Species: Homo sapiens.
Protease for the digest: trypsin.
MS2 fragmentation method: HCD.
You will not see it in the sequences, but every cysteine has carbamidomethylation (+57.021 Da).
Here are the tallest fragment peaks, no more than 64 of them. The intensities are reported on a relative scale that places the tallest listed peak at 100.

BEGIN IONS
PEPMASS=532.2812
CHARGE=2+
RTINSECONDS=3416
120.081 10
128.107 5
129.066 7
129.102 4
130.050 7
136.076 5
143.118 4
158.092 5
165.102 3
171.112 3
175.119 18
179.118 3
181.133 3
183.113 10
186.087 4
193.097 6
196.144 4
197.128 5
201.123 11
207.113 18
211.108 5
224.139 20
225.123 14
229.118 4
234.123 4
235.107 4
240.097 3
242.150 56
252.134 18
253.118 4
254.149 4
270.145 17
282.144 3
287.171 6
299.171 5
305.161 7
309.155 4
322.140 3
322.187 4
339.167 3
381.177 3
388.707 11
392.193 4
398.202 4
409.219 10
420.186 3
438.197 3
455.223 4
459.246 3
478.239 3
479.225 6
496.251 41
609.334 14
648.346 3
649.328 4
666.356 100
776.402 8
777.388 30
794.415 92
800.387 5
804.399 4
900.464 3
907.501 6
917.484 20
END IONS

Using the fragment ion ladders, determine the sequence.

The precursor's neutral mass is 1062.548 Da, given m/z 532.2812 and charge 2+.

Start at 19.018 (water plus a proton) and follow the y series from the C-terminus:
y1 175.119: +156.101 = R
y2 322.187: +147.068 = F
y3 409.219: +87.032 = S
y4 496.251: +87.032 = S
y5 609.334: +113.083 = L/I
y6 666.356: +57.022 = G
y7 794.415: +128.059 = Q
y8 907.501: +113.086 = L/I
Last y ion to whole peptide (MH+): 156.05 = N with the terminal +42.01

The b series is read from the N-terminus and starts from a proton (1.007):
b? 270.145: +269.138 = residues left unassigned
b? 398.202: +128.057 = Q
b? 455.223: +57.021 = G

Answer: the peptide is [+42.0106]-NLQGISSFR, with calculated mass 1062.546 Da. These steps cannot tell L from I.

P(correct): 0.99
Fragment matches: F immonium 120.081, a1 129.066, internal GI-CO 143.118, y1-NH3 158.092, internal GI 171.112, y1 175.119, internal IS-H2O 183.113, internal QG 186.087, internal IS 201.123, internal SF-CO 207.113, internal SF 235.107, a2 242.150, b2-H2O 252.134, b2-NH3 253.118, b2 270.145, internal LQG 299.171, y2-NH3 305.161, internal SSF 322.140, y2 322.187, b3-NH3 381.177, y7-H2O^2+ 388.707, y3-NH3 392.193, b3 398.202, y3 409.219, b4-NH3 438.197, b4 455.223, y4-H2O 478.239, y4-NH3 479.225, y4 496.251, y5 609.334, y6-H2O 648.346, y6-NH3 649.328, y6 666.356, y7-H2O 776.402, y7-NH3 777.388, y7 794.415, y8 907.501